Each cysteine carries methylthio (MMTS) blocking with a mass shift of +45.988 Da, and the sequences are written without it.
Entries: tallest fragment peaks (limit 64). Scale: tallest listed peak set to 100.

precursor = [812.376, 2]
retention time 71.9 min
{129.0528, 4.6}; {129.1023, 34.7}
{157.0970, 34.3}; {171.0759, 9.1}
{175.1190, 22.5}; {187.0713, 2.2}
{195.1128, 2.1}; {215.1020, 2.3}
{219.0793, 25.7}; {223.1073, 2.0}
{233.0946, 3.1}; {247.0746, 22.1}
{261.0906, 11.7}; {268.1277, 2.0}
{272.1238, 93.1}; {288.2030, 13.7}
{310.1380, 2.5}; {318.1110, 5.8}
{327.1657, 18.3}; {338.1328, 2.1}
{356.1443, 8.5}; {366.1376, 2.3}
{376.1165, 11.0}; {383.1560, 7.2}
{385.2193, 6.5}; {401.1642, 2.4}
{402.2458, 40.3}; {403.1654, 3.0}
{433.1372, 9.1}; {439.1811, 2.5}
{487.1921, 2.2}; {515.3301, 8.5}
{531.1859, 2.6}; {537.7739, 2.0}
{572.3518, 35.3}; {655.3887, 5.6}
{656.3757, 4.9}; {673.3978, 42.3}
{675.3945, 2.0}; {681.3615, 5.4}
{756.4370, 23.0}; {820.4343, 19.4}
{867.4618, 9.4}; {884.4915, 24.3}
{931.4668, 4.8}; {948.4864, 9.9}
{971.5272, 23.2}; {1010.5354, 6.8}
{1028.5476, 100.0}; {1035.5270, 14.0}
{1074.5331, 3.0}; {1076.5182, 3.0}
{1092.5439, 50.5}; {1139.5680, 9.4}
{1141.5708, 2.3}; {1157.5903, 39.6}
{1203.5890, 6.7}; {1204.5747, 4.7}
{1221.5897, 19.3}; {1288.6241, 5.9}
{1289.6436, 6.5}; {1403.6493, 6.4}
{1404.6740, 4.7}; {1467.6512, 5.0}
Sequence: GVDMEGSQM(ox)TGINLR (firm)
PTMs: oxidation on M9
Molecular formula: C64H110N20O25S2
Calculated monoisotopic mass: 1622.7392 Da
Intensity explained: 86%
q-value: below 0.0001
Species: Homo sapiens
Observed mass: 1622.737 Da
Matched peaks:
129.10,a2
157.10,b2
175.12,y1
187.07,int. EG
215.10,int. VD
219.08,int. DM-CO
233.09,int. ME-CO
247.07,int. DM
261.09,int. ME
272.12,b3
288.20,y2
318.11,int. MEG
376.12,int. DME
385.22,y3-NH3
402.25,y3
403.17,b4
433.14,int. DMEG
515.33,y4
537.77,y10-H2O^2
572.35,y5
655.39,y6-H2O
656.38,y6-NH3
673.40,y6
756.44,y7-CH4SO
820.43,y7
884.49,y8-CH4SO
931.47,y8-NH3
948.49,y8
971.53,y9-CH4SO
1028.55,y10-CH4SO
1035.53,y9
1074.53,y10-H2O
1092.54,y10
1157.59,y11-CH4SO
1203.59,y11-H2O
1221.59,y11
1288.62,y12-CH4SO
1403.65,y13-CH4SO
1467.65,y13

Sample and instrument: Species: Homo sapiens. Experimental condition: material: nuclear extract of leukemia cells; extract: BRD4 immunopurification, on-bead digest. Proteins were digested with trypsin. Fragmentation: HCD; instrument: Q Exactive.